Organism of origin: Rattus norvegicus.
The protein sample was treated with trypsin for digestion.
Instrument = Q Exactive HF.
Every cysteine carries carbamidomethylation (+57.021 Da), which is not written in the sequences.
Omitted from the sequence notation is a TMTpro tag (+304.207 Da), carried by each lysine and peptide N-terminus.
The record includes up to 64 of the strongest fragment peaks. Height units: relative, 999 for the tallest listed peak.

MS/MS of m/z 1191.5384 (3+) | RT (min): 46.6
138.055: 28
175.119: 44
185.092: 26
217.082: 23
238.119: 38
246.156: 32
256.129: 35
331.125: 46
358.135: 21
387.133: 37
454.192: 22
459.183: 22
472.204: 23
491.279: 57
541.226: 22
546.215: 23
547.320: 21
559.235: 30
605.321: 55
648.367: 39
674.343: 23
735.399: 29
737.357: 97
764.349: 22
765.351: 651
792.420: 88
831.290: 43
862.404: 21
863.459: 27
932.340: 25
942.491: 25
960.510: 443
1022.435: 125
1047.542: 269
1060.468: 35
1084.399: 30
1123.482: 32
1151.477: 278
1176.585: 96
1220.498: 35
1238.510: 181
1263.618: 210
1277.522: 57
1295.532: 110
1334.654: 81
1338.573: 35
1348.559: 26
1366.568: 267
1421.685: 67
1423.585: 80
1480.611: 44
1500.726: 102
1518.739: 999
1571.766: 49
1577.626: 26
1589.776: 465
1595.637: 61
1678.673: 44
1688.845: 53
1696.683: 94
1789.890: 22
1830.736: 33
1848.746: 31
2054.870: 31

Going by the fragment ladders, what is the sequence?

The 3+ precursor ion, m/z 1191.5384, has neutral mass 3571.593 Da.

The y series goes from the C-terminus, and its starting value is water plus a proton (19.018):
y1 175.119: +156.101 = R
y2 246.156: +71.037 = A
y? 547.320: +301.164 = residues left unassigned
y? 648.367: +101.047 = T
y? 735.399: +87.032 = S
y? 792.420: +57.021 = G
y? 863.459: +71.039 = A
y? 960.510: +97.051 = P
y? 1047.542: +87.032 = S
y? 1176.585: +129.043 = E
y? 1263.618: +87.033 = S
y? 1334.654: +71.036 = A
y? 1421.685: +87.031 = S
y? 1518.739: +97.054 = P
y? 1589.776: +71.037 = A
y? 1688.845: +99.069 = V
y? 1789.890: +101.045 = T
Subtracting the last y ion from MH+: 1782.71 = residues left unassigned

The b-ion series, read from the N-terminus, with a start of 1.007 (one proton):
b? 491.279: +490.272 = possibly W, or A + D, or E + G, after taking off the terminal +304.21
b? 605.321: +114.042 = maybe N, or G + G
b? 765.351: +160.030 = C(+57.02)
b? 862.404: +97.053 = P
b? 1022.435: +160.031 = C(+57.02)
b? 1151.477: +129.042 = E
b? 1238.510: +87.033 = S
b? 1295.532: +57.022 = G
b? 1366.568: +71.036 = A
b? 1423.585: +57.017 = G
b? 1480.611: +57.026 = G
b? 1595.637: +115.026 = D
b? 1696.683: +101.046 = T
b? 2054.870: +358.187 = residues left unassigned

Joining the ladders at b 1696.683 and y 1789.890: 87.03 = S

What the steps support is (490.272 Da)(114.042 Da)CPCESGAGGDTSTVAPSASESPAGST(301.164 Da)AR; they leave the rest open.

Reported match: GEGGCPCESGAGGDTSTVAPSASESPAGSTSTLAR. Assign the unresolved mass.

[TMTpro]-GE weighs 490.271, for the gap of 490.272.
GG weighs 114.043, for the gap of 114.042.
STL weighs 301.164, for the gap of 301.164.
Calculated mass 3571.596 Da; observed 3571.593 Da.

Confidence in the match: 99%
Interpreted peaks: y1 175.12 | internal-PS 185.09 | internal-ES 217.08 | internal-APS-H2O 238.12 | y2 246.16 | internal-APS 256.13 | internal-GGDT 331.13 | internal-PCE 387.13 | internal-PSASE 472.20 | b2 491.28 | y5 547.32 | internal-PSASES 559.24 | b4 605.32 | y6 648.37 | y7 735.40 | a5 737.36 | b5 765.35 | y8 792.42 | b6 862.40 | y9 863.46 | y10-H2O 942.49 | y10 960.51 | b7 1022.44 | y11 1047.54 | a8 1123.48 | b8 1151.48 | y12 1176.59 | b9-H2O 1220.50 | b9 1238.51 | y13 1263.62 | b10-H2O 1277.52 | b10 1295.53 | y14 1334.65 | a11 1338.57 | b11-H2O 1348.56 | b11 1366.57 | y15 1421.69 | b12 1423.59 | b13 1480.61 | y16-H2O 1500.73 | y16 1518.74 | y17-H2O 1571.77 | b14-H2O 1577.63 | y17 1589.78 | b14 1595.64 | b15-H2O 1678.67 | y18 1688.85 | b15 1696.68 | y19 1789.89 | b19 2054.87